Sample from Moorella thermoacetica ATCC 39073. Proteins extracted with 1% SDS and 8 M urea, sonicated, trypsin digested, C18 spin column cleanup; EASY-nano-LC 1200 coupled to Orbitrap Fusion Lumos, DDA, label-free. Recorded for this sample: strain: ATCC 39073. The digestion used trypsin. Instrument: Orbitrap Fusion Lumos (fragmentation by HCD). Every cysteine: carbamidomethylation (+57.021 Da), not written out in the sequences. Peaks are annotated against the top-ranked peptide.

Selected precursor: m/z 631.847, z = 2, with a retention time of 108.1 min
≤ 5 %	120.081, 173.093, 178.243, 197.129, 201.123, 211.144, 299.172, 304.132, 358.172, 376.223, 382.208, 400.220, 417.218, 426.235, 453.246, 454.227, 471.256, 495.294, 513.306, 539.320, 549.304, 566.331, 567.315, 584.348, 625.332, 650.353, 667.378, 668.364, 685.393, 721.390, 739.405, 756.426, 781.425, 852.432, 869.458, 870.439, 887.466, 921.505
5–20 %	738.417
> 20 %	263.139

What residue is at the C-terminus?
It is phenylalanine (F).

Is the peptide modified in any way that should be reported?
None.

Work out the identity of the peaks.
263.139 y2+ | 738.417 b8-H2O+ | 756.426 b8+ | 471.256 b5+ | 887.466 b9+ | 376.223 y3+ | 869.458 b9-H2O+ | 739.405 b8-NH3+ | 667.378 b7-H2O+ | 567.315 b6-NH3+ | 304.132 int TAM | 454.227 b5-NH3+ | 417.218 int LTAM | 870.439 b9-NH3+ | 400.220 int TANL | 566.331 b6-H2O+ | 211.144 int LP | 299.172 int ANL | 358.172 b4+ | 173.093 b2+ | 668.364 b7-NH3+ | 120.081 imm(F) | 453.246 b5-H2O+ | 685.393 b7+

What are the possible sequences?
ATANLLTAMLPF, 99%

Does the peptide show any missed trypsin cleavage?
There are none.